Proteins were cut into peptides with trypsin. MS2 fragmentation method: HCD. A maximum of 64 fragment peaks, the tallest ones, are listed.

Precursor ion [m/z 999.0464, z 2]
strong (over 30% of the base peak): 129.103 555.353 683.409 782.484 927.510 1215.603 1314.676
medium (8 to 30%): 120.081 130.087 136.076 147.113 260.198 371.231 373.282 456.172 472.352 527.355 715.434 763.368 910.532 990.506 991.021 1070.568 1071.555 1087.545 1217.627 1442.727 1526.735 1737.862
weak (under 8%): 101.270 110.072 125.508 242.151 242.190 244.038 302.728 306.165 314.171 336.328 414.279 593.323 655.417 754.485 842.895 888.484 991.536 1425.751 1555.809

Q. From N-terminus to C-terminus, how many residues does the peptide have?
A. 18 residues long.

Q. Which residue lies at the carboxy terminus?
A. K, that is, lysine.

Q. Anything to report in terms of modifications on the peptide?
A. Yes, this peptide has carbamidomethylation on C10.

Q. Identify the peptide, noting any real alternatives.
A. KIEALQVGAC[+57.0215]PDQDVLLK - confident

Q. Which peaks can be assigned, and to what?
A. 1215.603 -> y11, 129.103 -> y1-H2O, 782.484 -> b7, 555.353 -> b5, 927.510 -> y8, 1314.676 -> y12, 683.409 -> b6, 260.198 -> y2, 1087.545 -> y9, 1070.568 -> b10, 373.282 -> y3, 1442.727 -> y13, 910.532 -> b9, 147.113 -> y1, 763.368 -> b14++, 371.231 -> b3, 472.352 -> y4, 1737.862 -> b16, 130.087 -> y1-NH3, 456.172 -> internal PDQD, 527.355 -> a5, 715.434 -> y6, 314.171 -> internal IEA, 1555.809 -> y14, 242.190 -> b2, 754.485 -> a7, 655.417 -> a6, 242.151 -> internal LQ

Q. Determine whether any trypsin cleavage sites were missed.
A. The number of missed sites is 1: after K1.

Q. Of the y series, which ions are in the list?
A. y1, y2, y3, y4, y6, y8, y9, y11, y12, y13 and y14.

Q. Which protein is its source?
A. Sacsin (SACS, Q9NZJ4), residues 1109 to 1126.